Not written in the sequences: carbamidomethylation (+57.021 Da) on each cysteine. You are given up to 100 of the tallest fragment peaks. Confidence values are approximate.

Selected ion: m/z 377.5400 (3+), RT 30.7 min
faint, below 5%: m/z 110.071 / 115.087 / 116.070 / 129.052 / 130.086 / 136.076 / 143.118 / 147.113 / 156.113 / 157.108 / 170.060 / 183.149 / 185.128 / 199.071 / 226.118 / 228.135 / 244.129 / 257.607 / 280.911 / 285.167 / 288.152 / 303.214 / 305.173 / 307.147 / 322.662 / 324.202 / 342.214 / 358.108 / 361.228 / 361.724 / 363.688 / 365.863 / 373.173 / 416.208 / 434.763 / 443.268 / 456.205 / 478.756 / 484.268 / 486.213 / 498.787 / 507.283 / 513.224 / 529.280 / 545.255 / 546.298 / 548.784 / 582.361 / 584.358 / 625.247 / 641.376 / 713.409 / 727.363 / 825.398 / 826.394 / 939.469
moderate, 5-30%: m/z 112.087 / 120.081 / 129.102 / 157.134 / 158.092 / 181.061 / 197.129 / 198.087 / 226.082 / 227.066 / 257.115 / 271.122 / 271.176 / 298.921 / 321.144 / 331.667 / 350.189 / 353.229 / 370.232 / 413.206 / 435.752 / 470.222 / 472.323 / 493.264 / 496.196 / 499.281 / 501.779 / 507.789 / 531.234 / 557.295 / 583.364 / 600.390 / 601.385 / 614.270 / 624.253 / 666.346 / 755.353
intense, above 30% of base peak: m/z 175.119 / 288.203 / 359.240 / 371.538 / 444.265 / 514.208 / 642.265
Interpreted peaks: 371.538 = parent-H2O(3+); 359.240 = y3; 444.265 = y7(2+); 175.119 = y1; 642.265 = b5-NH3; 514.208 = b4-NH3; 288.203 = y2; 370.232 = y6-NH3(2+); 531.234 = b4; 472.323 = y4; 501.779 = y8(2+); 435.752 = y7-NH3(2+); 226.082 = b2-H2O; 158.092 = y1-NH3; 493.264 = y8-NH3(2+); 271.176 = y2-NH3; 413.206 = b7-H2O(2+); 227.066 = b2-NH3; 112.087 = R-NH3 immonium; 755.353 = b6-NH3; 157.134 = int LA-CO; 257.115 = b4-H2O(2+); 321.144 = b5-H2O(2+); 826.394 = b7-NH3; 285.167 = int RQ; 416.208 = int MRQ; 157.108 = y1-H2O; 513.224 = b4-H2O; 185.128 = int LA; 358.108 = b3-NH3; 342.214 = y3-NH3; 825.398 = b7-H2O; 478.756 = b8(2+); 257.607 = b4-NH3(2+); 939.469 = b8-NH3
Peptide: QDMRQLALR, 90%
Modifications: none | Elemental formula: C46H83N17O14S | Bond coverage: 7 of 8 | From protein: Multiple inositol polyphosphate phosphatase 1 (MINPP1, Q9UNW1) | Precursor neutral mass: 1129.598 Da | Order not shown by the fragments: M3-R4

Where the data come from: Sample origin: Homo sapiens. The protease here was trypsin. Fragmentation technique: HCD.